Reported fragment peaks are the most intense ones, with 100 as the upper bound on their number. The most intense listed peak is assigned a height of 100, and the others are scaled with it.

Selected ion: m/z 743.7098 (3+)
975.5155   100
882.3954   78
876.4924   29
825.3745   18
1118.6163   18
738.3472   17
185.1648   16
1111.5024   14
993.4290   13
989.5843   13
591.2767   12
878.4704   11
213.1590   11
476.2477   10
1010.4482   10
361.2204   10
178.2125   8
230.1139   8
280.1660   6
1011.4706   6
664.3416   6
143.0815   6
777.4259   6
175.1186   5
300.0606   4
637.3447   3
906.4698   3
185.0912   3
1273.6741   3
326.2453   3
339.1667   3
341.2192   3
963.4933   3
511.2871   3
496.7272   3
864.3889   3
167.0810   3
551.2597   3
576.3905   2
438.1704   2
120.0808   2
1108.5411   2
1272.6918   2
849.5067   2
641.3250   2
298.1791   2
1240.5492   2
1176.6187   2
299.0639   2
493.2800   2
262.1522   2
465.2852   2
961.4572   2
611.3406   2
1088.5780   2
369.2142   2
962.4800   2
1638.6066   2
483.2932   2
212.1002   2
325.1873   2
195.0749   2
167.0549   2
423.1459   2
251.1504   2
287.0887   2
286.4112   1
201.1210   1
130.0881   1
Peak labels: 120.0808 (Imm-F), 175.1186 (y1), 185.1648 (a2), 213.1590 (b2), 230.1139 (y4-NH3^2), 251.1504 (int LH), 262.1522 (y2), 326.2453 (b3), 361.2204 (y3), 476.2477 (y4), 496.7272 (y9-H2O^2), 576.3905 (b5), 591.2767 (y5), 738.3472 (y6), 825.3745 (y7), 864.3889 (y8-H2O), 876.4924 (b8), 882.3954 (y8), 989.5843 (b9), 993.4290 (y9-NH3), 1010.4482 (y9), 1111.5024 (y10), 1118.6163 (b10), 1240.5492 (y11)
Sequence: VIILHNGEIETQGSFDDVSR
Reliability: secure
Molecular formula: C96H153N27O34
Matched intensity: 56%
Bond coverage: 15 of 19
Protein's organism: Trichoplusia ni
Observed mass: 2228.108 Da

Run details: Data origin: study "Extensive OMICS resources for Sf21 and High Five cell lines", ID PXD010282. Species listed for the study: Spodoptera frugiperda and Trichoplusia ni. Experimental condition: strain: High Five; material: cells; extract: tryptic peptides, high pH reversed-phase prefractionated; method: MaxQuant Andromeda peak list, HCD FTMS. The digesting enzyme was trypsin. The software merged each recognised isotope cluster into one peak at charge 1.